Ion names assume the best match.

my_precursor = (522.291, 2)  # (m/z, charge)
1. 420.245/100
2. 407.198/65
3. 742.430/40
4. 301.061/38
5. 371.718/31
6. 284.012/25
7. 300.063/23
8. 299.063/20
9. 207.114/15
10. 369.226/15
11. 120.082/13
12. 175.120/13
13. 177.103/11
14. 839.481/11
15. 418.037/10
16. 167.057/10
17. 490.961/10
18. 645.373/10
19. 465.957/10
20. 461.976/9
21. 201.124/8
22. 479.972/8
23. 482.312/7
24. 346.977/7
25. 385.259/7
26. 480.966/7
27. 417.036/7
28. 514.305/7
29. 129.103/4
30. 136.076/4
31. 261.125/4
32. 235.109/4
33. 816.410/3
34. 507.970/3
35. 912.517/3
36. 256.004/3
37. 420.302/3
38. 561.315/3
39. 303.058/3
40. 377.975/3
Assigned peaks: 175.120 = y1 | 369.226 = y3 | 482.312 = y4 | 645.373 = y5 | 742.430 = y6 | 371.718 = y6^2 | 839.481 = y7 | 420.245 = y7^2 | 177.103 = a2 | 261.125 = internal PY | 120.082 = imm F | 136.076 = imm Y
Possible peptides:
1) GFPPYLPPR | 99%
Mods: none
Molecular formula: C52H74N12O11
Theoretical neutral mass: 1042.5600 Da
Backbone bonds with an ion: 6 of 8
Protein match: Melanoma inhibitory activity protein 2 (MIA2, Q96PC5)
Location: 1366-1374
Species: Homo sapiens

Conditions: The sample was obtained from Homo sapiens. The proteins had been digested by trypsin. The technique used to fragment the peptides was HCD.